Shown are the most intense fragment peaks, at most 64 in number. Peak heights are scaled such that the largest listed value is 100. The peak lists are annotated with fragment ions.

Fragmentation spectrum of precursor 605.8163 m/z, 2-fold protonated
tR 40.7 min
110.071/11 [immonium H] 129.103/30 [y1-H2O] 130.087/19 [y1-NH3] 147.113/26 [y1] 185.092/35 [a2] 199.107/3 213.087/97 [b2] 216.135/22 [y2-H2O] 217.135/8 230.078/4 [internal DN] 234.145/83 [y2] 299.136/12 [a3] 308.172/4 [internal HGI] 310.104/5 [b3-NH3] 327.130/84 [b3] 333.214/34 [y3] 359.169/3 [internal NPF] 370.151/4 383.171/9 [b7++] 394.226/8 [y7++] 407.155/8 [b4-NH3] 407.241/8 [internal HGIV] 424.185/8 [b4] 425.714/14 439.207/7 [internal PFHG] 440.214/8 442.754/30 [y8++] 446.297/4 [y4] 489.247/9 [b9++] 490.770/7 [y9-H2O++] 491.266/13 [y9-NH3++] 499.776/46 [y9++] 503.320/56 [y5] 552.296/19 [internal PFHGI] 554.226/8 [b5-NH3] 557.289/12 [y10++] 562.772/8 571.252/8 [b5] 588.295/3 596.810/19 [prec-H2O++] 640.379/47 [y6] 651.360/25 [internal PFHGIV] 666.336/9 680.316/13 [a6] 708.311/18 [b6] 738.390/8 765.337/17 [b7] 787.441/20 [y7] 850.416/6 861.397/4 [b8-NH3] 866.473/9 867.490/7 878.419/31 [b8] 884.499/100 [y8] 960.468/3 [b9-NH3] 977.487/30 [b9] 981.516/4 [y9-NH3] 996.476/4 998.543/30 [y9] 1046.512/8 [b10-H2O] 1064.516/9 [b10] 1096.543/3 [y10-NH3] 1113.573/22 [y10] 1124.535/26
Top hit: PDNPFHGIVSK (prob. 99%)
Modifications: none | Chemical formula: C55H83N15O16 | Precursor mass error: +3.2 ppm | Share of listed intensity explained: 91% | Bonds covered: 10 of 10 | Taxon: Homo sapiens | Precursor neutral mass: 1209.618 Da | Order not fixed by the main ion series: none

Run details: Sample: Homo sapiens. Which fragmentation method? HCD.